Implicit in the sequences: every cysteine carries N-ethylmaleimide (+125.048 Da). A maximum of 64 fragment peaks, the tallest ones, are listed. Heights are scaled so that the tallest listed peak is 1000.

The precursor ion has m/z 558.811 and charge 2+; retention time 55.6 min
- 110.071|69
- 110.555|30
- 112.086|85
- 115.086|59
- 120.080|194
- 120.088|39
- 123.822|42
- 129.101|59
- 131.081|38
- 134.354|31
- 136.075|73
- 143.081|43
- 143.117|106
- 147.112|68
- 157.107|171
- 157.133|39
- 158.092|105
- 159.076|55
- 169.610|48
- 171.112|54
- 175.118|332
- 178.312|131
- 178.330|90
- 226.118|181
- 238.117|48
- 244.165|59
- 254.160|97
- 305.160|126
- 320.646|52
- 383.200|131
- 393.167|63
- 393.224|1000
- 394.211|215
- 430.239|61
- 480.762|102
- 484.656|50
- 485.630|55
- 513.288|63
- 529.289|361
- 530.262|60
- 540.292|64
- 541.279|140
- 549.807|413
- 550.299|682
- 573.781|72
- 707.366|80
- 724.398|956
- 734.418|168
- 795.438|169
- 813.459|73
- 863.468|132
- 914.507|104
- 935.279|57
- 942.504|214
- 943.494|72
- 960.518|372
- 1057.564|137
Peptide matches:
#1 RPELLDAFR	99%
PTMs: none
Elemental formula: C50H81N15O14
Order taken from the database: L4-D6
Fragment annotation: y_1 at 175.118 | y_3 at 393.224 | y_6 at 734.418 | y_7 at 863.468 | y_8 at 960.518 | y_8^2 at 480.762 | b_2 at 254.160 | b_3 at 383.200 | b_6 at 724.398 | b_7 at 795.438 | b_8 at 942.504 | y_1-H2O at 157.107 | y_1-NH3 at 158.092 | y_2-NH3 at 305.160 | y_8-NH3 at 943.494 | b_6-NH3 at 707.366 | a_8 at 914.507 | prec-H2O^2 at 549.807 | prec-NH3^2 at 550.299 | Imm-R-NH3 at 112.086 | Imm-F at 120.080

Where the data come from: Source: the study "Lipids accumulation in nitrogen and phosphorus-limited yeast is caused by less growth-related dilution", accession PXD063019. The study covers Yarrowia lipolytica and Rhodotorula toruloides. The sample: strain: IFO0880; material: cells; method: label-free data-dependent acquisition, Orbitrap Fusion Lumos. Digestion protease: trypsin. Note that fragmentation was by HCD.